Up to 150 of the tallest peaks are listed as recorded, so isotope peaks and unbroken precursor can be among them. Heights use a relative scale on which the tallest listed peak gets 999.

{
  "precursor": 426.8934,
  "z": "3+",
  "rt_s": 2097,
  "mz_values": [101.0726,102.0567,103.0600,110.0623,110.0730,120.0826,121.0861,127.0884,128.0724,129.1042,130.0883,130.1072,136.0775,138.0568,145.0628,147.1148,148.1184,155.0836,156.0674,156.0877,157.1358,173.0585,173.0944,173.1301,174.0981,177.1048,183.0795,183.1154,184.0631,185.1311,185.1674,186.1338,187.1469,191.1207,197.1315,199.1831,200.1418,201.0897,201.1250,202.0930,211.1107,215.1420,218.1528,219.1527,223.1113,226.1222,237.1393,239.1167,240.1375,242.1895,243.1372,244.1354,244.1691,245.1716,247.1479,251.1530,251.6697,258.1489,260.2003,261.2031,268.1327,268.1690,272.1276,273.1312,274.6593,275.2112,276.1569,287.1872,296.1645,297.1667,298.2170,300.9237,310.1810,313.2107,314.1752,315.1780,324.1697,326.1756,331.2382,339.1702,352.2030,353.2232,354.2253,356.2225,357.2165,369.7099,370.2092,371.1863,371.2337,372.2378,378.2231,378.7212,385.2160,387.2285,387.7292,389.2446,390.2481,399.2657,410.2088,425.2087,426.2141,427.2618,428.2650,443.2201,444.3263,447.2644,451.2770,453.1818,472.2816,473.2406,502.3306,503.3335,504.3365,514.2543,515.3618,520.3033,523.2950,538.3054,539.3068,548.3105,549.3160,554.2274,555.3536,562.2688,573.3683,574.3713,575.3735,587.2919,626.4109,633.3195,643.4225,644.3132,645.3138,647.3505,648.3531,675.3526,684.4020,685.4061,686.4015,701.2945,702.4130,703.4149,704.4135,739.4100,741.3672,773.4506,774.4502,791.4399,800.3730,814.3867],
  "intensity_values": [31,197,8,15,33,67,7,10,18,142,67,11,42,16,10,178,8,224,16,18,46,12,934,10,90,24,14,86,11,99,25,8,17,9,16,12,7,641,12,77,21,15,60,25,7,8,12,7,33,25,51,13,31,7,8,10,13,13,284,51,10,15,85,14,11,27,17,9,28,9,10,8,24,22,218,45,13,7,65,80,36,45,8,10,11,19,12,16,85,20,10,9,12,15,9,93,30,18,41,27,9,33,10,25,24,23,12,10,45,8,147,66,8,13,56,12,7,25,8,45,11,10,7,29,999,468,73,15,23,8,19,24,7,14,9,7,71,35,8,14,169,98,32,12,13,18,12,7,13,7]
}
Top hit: TIHVSPGNYYK
Conf.: 0.90
PTMs: none
Precursor error: +14.0 ppm
Explained intensity: 9%
Backbone bonds with an ion: 8 of 10
Neutral mass: 1277.658 Da
Residues whose order the peaks leave open: T1-I2, N8-Y9
Fragment assignments:
mz,ion
147.1148,y1+ +K
310.1810,y2+ +Y
587.2919,y4+ +NY
644.3132,y5+ +G
741.3672,y6+ +P
371.1863,y6++
215.1420,b2+ +TI
352.2030,b3+ +H
451.2770,b4+ +V
538.3054,b5+ +S
129.1042,y1-H2O+
130.0883,y1-NH3+
197.1315,b2-H2O+
187.1469,a2+
110.0730,immonium H
136.0775,immonium Y
130.1072,y1-H2O+ M+1
148.1184,y1+ M+1
539.3068,b5+ M+1
645.3138,y5+ M+1

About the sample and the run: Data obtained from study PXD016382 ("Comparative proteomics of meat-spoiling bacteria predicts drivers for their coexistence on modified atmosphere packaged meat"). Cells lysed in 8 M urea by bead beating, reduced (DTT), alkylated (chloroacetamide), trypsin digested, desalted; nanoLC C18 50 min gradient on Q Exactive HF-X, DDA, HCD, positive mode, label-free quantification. Sample details: material: bacterial cells; medium: meat simulation medium; time: exponential growth phase. The proteins had been digested by trypsin. The mass spectrometer used was Q Exactive HF-X, with HCD as the fragmentation method.